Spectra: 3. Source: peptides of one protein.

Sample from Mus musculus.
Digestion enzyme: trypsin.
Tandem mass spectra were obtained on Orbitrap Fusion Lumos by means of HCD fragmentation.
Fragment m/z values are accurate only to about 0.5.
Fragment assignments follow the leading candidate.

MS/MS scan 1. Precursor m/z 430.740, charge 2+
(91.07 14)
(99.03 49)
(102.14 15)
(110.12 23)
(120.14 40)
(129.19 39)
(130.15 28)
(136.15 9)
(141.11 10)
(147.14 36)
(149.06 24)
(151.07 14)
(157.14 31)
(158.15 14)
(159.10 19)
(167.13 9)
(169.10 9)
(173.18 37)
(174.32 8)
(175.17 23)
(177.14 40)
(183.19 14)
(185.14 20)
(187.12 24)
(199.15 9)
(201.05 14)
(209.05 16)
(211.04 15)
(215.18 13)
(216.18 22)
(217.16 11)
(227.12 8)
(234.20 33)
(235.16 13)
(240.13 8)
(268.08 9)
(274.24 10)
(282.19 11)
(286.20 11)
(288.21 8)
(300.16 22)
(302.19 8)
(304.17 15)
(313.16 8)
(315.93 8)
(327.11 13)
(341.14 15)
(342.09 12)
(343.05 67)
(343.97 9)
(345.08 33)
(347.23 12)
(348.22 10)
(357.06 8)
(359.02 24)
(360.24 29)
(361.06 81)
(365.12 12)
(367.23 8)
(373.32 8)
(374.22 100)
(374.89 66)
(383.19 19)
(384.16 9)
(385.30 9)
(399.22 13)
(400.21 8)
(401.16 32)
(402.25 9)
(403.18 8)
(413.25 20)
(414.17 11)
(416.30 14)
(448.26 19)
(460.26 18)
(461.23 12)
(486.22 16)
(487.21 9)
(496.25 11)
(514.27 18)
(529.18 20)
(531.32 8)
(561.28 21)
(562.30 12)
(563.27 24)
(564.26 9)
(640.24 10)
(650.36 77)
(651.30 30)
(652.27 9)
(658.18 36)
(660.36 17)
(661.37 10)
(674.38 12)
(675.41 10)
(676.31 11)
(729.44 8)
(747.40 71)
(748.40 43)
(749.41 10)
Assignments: 147.14 -> y(1) | 234.20 -> y(2) | 347.23 -> y(3) | 448.26 -> y(4) | 563.27 -> y(5) | 650.36 -> y(6) | 747.40 -> y(7) | 374.22 -> y(7)^2 | 413.25 -> b(4) | 514.27 -> b(5) | 129.19 -> y(1)-18 | 729.44 -> y(7)-18 | 496.25 -> b(5)-18 | 183.19 -> a(2) | 564.26 -> y(5)+i | 651.30 -> y(6)+i | 748.40 -> y(7)+i
Leading candidate: IPSDTLSK (almost certain)

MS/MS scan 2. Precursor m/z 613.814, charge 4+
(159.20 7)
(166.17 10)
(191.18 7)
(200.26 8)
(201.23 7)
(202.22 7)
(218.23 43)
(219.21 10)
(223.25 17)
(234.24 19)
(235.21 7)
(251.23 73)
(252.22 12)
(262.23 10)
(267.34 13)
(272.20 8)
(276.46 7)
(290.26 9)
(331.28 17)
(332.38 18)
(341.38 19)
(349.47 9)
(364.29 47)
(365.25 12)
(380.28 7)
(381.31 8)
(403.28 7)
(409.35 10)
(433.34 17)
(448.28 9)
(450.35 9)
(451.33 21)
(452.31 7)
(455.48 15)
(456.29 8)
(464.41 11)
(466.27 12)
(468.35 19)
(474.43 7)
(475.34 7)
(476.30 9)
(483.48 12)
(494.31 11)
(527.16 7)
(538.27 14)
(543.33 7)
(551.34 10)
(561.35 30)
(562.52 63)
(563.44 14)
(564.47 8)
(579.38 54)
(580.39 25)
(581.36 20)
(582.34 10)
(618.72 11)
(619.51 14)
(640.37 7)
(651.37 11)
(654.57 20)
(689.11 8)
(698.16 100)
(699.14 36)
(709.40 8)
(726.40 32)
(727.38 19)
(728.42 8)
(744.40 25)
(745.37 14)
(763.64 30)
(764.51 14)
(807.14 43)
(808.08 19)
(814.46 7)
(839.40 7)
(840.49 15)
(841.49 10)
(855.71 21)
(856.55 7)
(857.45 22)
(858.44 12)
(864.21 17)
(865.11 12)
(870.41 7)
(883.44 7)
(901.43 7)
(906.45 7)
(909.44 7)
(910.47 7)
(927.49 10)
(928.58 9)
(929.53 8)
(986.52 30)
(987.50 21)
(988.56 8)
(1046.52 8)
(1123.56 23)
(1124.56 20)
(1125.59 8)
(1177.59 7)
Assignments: 218.23 -> y(2) | 331.28 -> y(3) | 166.17 -> y(3)^2 | 494.31 -> y(4) | 581.36 -> y(5) | 744.40 -> y(6) | 857.45 -> y(7) | 986.52 -> y(8) | 1123.56 -> y(9) | 562.52 -> y(9)^2 | 654.57 -> y(11)^2 | 698.16 -> y(12)^2 | 763.64 -> y(13)^2 | 807.14 -> y(14)^2 | 864.21 -> y(15)^2 | 251.23 -> b(2) | 364.29 -> b(3) | 451.33 -> b(4) | 579.38 -> b(5) | 290.26 -> b(5)^2 | 726.40 -> b(6) | 840.49 -> b(7) | 927.49 -> b(8) | 464.41 -> b(8)^2 | 476.30 -> y(4)-18 | 561.35 -> b(5)-18 | 709.40 -> b(6)-17 | 909.44 -> b(8)-18 | 910.47 -> b(8)-17 | 223.25 -> a(2) | 551.34 -> a(5) | 365.25 -> b(3)+i | 452.31 -> b(4)+i | 580.39 -> b(5)+i | 582.34 -> y(5)+i | 745.37 -> y(6)+i | 841.49 -> b(7)+i | 858.44 -> y(7)+i | 987.50 -> y(8)+i | 1124.56 -> y(9)+i
Leading candidate: LHLSQFNSMSALHEIYSYIAK (almost certain)

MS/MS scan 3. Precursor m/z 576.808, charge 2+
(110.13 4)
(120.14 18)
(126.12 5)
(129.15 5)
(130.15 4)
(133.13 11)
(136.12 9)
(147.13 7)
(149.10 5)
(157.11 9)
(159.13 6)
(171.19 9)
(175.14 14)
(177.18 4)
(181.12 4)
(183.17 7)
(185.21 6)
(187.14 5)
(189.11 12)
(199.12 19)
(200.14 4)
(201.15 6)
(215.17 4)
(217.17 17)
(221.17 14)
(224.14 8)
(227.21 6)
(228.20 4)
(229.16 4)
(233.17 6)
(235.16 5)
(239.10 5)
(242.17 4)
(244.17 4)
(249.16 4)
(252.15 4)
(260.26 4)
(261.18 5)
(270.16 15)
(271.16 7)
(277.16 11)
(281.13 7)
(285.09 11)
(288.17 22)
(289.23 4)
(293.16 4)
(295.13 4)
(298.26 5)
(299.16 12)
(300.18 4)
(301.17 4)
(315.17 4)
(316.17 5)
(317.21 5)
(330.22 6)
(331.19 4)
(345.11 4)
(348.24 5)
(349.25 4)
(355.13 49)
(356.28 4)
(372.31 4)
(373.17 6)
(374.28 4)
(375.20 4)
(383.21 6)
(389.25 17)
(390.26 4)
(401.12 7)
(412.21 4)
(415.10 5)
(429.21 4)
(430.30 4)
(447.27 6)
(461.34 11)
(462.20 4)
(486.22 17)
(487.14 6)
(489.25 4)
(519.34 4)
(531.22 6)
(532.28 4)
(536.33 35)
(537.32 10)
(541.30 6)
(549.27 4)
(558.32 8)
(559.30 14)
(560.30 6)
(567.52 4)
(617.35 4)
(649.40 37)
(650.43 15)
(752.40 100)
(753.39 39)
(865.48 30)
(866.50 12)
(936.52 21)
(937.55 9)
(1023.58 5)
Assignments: 175.14 -> y(1) | 389.25 -> y(3) | 536.33 -> y(4) | 649.40 -> y(5) | 752.40 -> y(6) | 865.48 -> y(7) | 936.52 -> y(8) | 1023.58 -> y(9) | 217.17 -> b(2) | 401.12 -> b(4) | 617.35 -> b(6) | 157.11 -> y(1)-18 | 519.34 -> y(4)-17 | 199.12 -> b(2)-18 | 383.21 -> b(4)-18 | 486.22 -> b(5)-18 | 189.11 -> a(2) | 373.17 -> a(4) | 270.16 -> b(3)-18 or y(2)-18 | 288.17 -> b(3) or y(2) | 120.14 -> imm F | 390.26 -> y(3)+i | 487.14 -> b(5)-18+i | 537.32 -> y(4)+i | 650.43 -> y(5)+i | 753.39 -> y(6)+i | 866.50 -> y(7)+i | 937.55 -> y(8)+i
Leading candidate: ESALCLFTLR (almost certain)

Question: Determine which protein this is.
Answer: Plexin-A1 (Plxna1, P70206).